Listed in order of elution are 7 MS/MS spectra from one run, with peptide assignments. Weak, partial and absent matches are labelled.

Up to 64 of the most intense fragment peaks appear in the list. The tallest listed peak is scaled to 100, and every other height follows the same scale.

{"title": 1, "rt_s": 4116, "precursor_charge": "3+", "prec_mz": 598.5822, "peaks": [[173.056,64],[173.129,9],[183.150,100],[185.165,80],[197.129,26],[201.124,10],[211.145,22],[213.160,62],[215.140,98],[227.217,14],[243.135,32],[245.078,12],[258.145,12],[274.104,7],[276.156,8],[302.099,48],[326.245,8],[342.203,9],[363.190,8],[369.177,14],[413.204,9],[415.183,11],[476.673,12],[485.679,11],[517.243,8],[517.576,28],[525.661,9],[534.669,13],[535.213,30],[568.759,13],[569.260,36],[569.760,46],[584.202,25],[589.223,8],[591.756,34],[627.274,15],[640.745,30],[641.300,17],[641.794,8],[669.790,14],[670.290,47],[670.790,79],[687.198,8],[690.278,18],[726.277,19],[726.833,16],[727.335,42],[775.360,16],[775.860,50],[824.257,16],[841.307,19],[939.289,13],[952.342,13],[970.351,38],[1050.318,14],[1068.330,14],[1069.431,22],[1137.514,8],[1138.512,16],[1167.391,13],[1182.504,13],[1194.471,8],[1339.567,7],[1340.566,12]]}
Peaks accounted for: b2 at 173.06, a3 at 274.10, b3 at 302.10, int(LVL) at 326.25, int(ELV) at 342.20, b4 at 415.18, y8-98^2 at 485.68, y8-18^2 at 525.66, y8^2 at 534.67, y9-98^2 at 535.21, y9^2 at 584.20, y5-98 at 589.22, y10-98^2 at 591.76, y10^2 at 640.75, y5 at 687.20, y11^2 at 690.28, y6-98 at 726.28, y6 at 824.26, y7-98 at 841.31, y7 at 939.29, y8-98 at 970.35, y8-18 at 1050.32, y8 at 1068.33, y9-98 at 1069.43, y9 at 1167.39, y10-98 at 1182.50
Interpretation: GDELVLVEDHDRDS[Phospho]D
Confidence: good, 90%
Explained intensity: 33% | Protein match: Caveolae-associated protein 1b (cavin1b, A6NA21) | Residues whose order the peaks leave open: G1-D2, D11-D15

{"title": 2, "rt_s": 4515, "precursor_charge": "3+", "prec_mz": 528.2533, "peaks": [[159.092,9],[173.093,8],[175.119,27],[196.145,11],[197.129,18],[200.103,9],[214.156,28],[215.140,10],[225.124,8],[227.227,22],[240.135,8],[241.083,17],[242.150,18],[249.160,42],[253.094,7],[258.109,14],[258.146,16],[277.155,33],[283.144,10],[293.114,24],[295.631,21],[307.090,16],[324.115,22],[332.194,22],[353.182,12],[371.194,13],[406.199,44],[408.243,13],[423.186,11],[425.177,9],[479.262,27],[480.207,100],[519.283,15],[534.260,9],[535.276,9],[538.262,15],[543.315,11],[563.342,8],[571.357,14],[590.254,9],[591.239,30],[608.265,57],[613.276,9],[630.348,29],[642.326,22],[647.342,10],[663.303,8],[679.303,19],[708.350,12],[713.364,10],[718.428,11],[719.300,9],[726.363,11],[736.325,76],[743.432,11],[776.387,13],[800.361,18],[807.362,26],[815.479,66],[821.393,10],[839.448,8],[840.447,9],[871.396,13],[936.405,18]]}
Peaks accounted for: y1 at 175.12, int(AQ) at 200.10, int(LQ-28) at 214.16, int(LQ) at 242.15, a2 at 249.16, int(QE) at 258.11, b2 at 277.16, int(YE) at 293.11, y2-17 at 307.09, y2 at 324.12, int(ELQ-18) at 353.18, int(ELQ) at 371.19, b3 at 406.20, y3 at 423.19, y4 at 480.21, b4 at 519.28, int(YELQ) at 534.26, y5-17 at 591.24, y5 at 608.27, b5 at 647.34, y6 at 679.30, y7-17 at 719.30, y7 at 736.33, b6 at 776.39, y8 at 807.36, y9 at 936.41
Interpretation: IYELQEAGAQGVC[+45.9877]R
Confidence: good, 90%

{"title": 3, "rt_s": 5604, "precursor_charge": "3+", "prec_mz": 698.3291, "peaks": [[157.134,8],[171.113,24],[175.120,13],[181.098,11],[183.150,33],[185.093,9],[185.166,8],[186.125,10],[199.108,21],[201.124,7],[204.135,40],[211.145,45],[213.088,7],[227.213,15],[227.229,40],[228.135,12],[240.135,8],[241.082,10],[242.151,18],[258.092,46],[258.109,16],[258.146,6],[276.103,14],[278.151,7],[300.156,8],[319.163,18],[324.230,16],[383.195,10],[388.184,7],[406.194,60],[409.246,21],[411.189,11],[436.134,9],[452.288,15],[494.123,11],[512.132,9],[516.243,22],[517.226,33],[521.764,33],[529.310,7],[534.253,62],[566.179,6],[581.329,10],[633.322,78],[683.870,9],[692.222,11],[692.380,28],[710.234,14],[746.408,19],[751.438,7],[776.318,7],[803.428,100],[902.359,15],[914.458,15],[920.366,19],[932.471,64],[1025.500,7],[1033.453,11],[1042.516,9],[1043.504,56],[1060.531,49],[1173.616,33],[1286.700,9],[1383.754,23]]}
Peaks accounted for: int(GL) at 171.11, int(PT-18) at 181.10, int(PL-28) at 183.15, int(SP) at 185.09, y2-18 at 186.13, int(PT) at 199.11, y2 at 204.14, int(PL) at 211.15, int(VQ) at 228.14, int(IQ) at 242.15, b3-18 at 258.09, int(QE) at 258.11, b3 at 276.10, int(EGL) at 300.16, y3 at 319.16, int(PLI) at 324.23, int(SPTP) at 383.20, y4-18 at 388.18, y4 at 406.19, int(PTPL) at 409.25, int(PLIQ) at 452.29, b5-18 at 494.12, b5 at 512.13, y5-18 at 516.24, y5-17 at 517.23, y10-18^2 at 521.76, y5 at 534.25, int(PLIQE) at 581.33, y6 at 633.32, y13-17^2 at 683.87, b7-18 at 692.22, y13^2 at 692.38, b7 at 710.23, y7 at 746.41, y8 at 803.43, b9-18 at 902.36, y9-18 at 914.46, b9 at 920.37, y9 at 932.47, b10 at 1033.45, y10-18 at 1042.52, y10-17 at 1043.50, y10 at 1060.53, y11 at 1173.62, y12 at 1286.70, y13 at 1383.75
Interpretation: GSMC[+45.9877]SPTPLIQEGLVQSN[+0.9840]GK
Confidence: good, 90%
Protein match: Eukaryotic translation initiation factor 4 gamma, 3a (eif4g3a, A0A140LGN9)

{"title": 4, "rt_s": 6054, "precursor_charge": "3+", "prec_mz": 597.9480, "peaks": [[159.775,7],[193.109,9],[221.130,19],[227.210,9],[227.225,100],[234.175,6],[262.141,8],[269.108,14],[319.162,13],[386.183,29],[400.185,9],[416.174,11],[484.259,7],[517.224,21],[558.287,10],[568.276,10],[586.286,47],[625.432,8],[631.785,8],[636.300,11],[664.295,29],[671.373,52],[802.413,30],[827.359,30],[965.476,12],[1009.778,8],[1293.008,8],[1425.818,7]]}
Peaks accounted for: a2 at 221.13, y2 at 262.14, int(HM) at 269.11, y3 at 319.16, b3 at 386.18, int(FHM) at 416.17, b4 at 517.22, y6 at 558.29, a5 at 636.30, b5 at 664.30, y7 at 671.37, y8 at 802.41, b6 at 827.36, y9 at 965.48
Interpretation: TFHMFYYMLT[Dehydrated]GVGDK
Confidence: good, 85%
Explained intensity: 54% | Protein match: Myosin-9 isoform X1 (myh9b, A0AC58J082) | Residues whose order the peaks leave open: T1-H3, T10-V12, D14-K15

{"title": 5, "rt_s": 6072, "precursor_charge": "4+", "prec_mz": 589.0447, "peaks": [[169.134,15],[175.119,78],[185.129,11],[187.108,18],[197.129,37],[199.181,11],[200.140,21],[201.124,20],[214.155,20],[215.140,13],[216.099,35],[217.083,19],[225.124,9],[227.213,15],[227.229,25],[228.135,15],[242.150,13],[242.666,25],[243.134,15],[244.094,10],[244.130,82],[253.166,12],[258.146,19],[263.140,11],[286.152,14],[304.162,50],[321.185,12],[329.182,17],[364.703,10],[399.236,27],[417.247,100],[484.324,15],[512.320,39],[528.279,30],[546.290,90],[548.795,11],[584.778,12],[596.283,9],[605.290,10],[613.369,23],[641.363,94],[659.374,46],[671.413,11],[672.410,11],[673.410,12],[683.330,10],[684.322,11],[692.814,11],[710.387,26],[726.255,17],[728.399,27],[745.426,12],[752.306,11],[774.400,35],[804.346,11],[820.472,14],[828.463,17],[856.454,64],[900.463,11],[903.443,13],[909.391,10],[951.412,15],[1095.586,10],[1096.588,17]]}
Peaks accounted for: y1 at 175.12, int(LS) at 201.12, int(QL-28) at 214.16, int(EL-28) at 215.14, int(SQ) at 216.10, int(ES) at 217.08, int(EL-18) at 225.12, int(QL) at 242.15, int(EL) at 243.13, b2-17 at 253.17, y2-18 at 286.15, y2 at 304.16, b5^2 at 321.19, int(SQL) at 329.18, b6^2 at 364.70, b3 at 399.24, y3 at 417.25, a4 at 484.32, b4 at 512.32, y4-18 at 528.28, y4 at 546.29, b10-18^2 at 596.28, b10^2 at 605.29, a5 at 613.37, b5 at 641.36, y5 at 659.37, y11^2 at 692.81, b6-18 at 710.39, b6 at 728.40, y6 at 774.40, a7 at 828.46, b7 at 856.45, y7 at 903.44
Interpretation: IRELESQLSELQEDLELER + an aluminium ion in place of three protons (+23.958 Da) (site open)
Confidence: good, 90%
Protein match: Myosin-9 isoform X1 (myh9b, A0AC58J082)

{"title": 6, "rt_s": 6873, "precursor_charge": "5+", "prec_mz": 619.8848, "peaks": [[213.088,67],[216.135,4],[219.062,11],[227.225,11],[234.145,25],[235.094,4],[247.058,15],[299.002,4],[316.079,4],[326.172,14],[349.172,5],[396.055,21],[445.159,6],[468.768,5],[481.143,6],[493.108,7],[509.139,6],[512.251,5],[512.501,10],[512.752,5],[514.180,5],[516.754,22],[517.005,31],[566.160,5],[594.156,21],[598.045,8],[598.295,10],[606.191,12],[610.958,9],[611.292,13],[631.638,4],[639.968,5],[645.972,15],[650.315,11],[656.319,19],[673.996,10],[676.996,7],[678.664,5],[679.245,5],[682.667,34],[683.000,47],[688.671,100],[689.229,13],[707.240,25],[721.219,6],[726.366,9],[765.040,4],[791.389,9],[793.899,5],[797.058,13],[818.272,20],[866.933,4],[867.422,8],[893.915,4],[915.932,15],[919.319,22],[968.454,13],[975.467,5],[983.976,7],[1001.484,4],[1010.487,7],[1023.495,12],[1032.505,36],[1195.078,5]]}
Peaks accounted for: y2-18 at 216.14, y2 at 234.15, int(LPD) at 326.17, y3 at 349.17, int(PC[+45.9877]C[+45.9877]) at 396.06, b4 at 445.16, int(PPC[+45.9877]C[+45.9877]) at 493.11, int(PC[+45.9877]C[+45.9877]L) at 509.14, a5 at 566.16, b5 at 594.16, int(PPC[+45.9877]C[+45.9877]L) at 606.19, y17^3 at 656.32, a6 at 679.25, y18^3 at 688.67, b6-18 at 689.23, b6 at 707.24, int(PC[+45.9877]C[+45.9877]LPD) at 721.22, y19^3 at 726.37, y21^3 at 797.06, b8 at 919.32, b18-18^2 at 975.47, y17^2 at 983.98, y18-18^2 at 1023.50, y18^2 at 1032.51, y21^2 at 1195.08
Interpretation: TPPC[Methylthio]C[Methylthio]LPDIPGVTRPSLQIIEQEEDSK + a calcium ion in place of two protons (+37.947 Da) (site open)
Confidence: tentative, 40%

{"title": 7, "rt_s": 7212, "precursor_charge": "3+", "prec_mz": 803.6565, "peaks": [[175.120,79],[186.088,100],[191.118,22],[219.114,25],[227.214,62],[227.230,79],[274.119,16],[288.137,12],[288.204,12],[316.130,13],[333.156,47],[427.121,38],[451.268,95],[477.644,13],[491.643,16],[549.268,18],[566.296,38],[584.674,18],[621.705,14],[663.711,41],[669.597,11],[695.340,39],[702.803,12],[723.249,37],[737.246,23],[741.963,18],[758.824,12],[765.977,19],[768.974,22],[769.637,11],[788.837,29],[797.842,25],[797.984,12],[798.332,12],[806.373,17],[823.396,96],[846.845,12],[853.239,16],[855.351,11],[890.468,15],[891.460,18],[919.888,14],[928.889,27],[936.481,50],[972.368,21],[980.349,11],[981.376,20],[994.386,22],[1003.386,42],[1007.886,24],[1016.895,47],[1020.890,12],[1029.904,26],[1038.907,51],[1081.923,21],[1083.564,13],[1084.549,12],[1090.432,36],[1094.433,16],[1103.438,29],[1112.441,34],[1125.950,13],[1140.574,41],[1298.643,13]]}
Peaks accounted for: y1 at 175.12, b2 at 186.09, int(AF-28) at 191.12, int(AF) at 219.11, y2 at 288.20, b3-17 at 316.13, b3 at 333.16, y3 at 451.27, y4-17 at 549.27, y4 at 566.30, y5 at 695.34, y18^3 at 741.96, precursor-17^3 at 797.98, y6-17 at 806.37, y6 at 823.40, y14-17^2 at 846.85, b7 at 853.24, y14^2 at 855.35, y15-18^2 at 919.89, y15^2 at 928.89, y7 at 936.48, y16-18^2 at 994.39, y16^2 at 1003.39, y17-18^2 at 1029.90, y17^2 at 1038.91, y18-18^2 at 1103.44, y18^2 at 1112.44, y9 at 1140.57, y11 at 1298.64
Interpretation: NAFAC[Methylthio]FDEEGTGFIQEDYLR and a calcium ion in place of two protons (+37.947 Da), position not fixed by the fragments
Confidence: tentative, 40%

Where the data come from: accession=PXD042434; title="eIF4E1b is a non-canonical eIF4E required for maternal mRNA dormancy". The sample was prepared from Danio rerio. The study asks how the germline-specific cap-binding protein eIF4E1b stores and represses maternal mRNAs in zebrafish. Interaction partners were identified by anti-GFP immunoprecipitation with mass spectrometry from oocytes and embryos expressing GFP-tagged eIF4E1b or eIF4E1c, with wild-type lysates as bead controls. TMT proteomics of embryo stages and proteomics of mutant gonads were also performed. The digest was prepared with trypsin. Fragmentation type: HCD.